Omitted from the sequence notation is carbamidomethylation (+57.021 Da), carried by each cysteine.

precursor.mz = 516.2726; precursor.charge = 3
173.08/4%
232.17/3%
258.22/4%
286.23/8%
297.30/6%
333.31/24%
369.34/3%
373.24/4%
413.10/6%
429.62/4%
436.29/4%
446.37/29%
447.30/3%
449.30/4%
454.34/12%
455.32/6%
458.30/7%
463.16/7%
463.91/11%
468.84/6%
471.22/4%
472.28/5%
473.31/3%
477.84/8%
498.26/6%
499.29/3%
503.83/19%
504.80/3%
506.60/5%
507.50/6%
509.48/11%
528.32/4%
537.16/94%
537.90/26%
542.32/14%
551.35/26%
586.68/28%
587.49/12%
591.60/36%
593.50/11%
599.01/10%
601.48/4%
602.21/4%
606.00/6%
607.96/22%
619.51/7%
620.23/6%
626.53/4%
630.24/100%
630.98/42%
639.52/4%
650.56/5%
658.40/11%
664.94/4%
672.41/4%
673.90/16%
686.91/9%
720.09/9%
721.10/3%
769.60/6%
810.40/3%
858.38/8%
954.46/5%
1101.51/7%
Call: TVMHLLDSGFITGR
Match probability: 0.99
Calculated mass: 1545.7973 Da | Precursor error: -0.9 ppm | Explained intensity: 28% | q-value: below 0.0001 | Measured neutral mass: 1545.796 Da
Ions assigned: y2 = 232.17; y5^2+ = 297.30; y3 = 333.31; y7^2+ = 369.34; y4 = 446.37; y4 iso1 = 447.30; b8^2+ = 449.30; b9^2+ = 477.84; b10-18^2+ = 542.32; b10^2+ = 551.35; y5 = 593.50; b11-18^2+ = 599.01; b11^2+ = 607.96; y6 = 650.56; b12^2+ = 658.40; y12^2+ = 673.90; b13^2+ = 686.91; b7 = 810.40; b9 = 954.46; b10 = 1101.51

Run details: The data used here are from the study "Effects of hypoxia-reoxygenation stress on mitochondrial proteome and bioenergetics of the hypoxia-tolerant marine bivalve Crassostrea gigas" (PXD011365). The sample was sourced from Magallana gigas. Sample conditions: material: gill mitochondria; extract: phosphoprotein-enriched mitochondrial proteins. Proteins were subjected to digestion with trypsin. Expect fragment mass errors of up to 0.5 m/z.